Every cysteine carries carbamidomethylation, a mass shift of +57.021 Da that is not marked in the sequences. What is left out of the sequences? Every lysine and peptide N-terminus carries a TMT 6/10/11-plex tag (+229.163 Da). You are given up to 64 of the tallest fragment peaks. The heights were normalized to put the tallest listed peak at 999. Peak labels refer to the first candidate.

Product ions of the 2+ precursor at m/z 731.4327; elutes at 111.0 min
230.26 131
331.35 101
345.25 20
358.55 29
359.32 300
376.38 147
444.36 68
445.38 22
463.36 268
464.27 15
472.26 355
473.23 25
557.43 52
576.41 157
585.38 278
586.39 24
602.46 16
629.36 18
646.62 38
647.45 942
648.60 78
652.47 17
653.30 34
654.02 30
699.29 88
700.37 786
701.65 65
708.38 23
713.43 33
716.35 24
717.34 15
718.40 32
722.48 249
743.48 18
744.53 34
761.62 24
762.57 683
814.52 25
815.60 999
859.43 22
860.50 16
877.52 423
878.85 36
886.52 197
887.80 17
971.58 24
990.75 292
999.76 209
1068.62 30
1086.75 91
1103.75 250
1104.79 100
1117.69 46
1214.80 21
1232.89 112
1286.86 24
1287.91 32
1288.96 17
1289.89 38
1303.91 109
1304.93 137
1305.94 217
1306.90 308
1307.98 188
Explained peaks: y1 at 376.38, y2 at 463.36, y3 at 576.41, y4 at 647.45, y5 at 762.57, y6 at 877.52, y7 at 990.75, y8 at 1103.75, b1 at 359.32, b2 at 472.26, b3 at 585.38, b4 at 700.37, b5 at 815.60, b6 at 886.52, b7 at 999.76, y5-H2O at 744.53, y6-H2O at 859.43, b8-H2O at 1068.62, a1 at 331.35, a2 at 444.36, a3 at 557.43, a7 at 971.58, b8 or y8-NH3 at 1086.75, p-H2O++ at 722.48, y2 isotope at 464.27, b2 isotope at 473.23, b3 isotope at 586.39, y4 isotope at 648.60, y8 isotope at 1104.79
Candidate: ELIDDALSK
Posterior probability: 99%
Alternative assignments: -
Mods: only the fixed ones
Molecular formula: C59[13C]8H114N12[15N]2O21
Share of listed intensity explained: 78%
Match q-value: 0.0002
Observed mass: 1460.851 Da
Stretches of unproven order: none

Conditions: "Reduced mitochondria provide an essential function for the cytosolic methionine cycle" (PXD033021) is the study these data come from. The specimen is from Paratrimastix pyriformis. Sample details: material: cells; tmt channels: differential centrifugation subcellular fractions (LOPIT). The enzyme used for digestion was trypsin. Fragmentation by CID; spectra measured on Orbitrap Fusion. The fragment scans are low resolution (about ±0.5 m/z).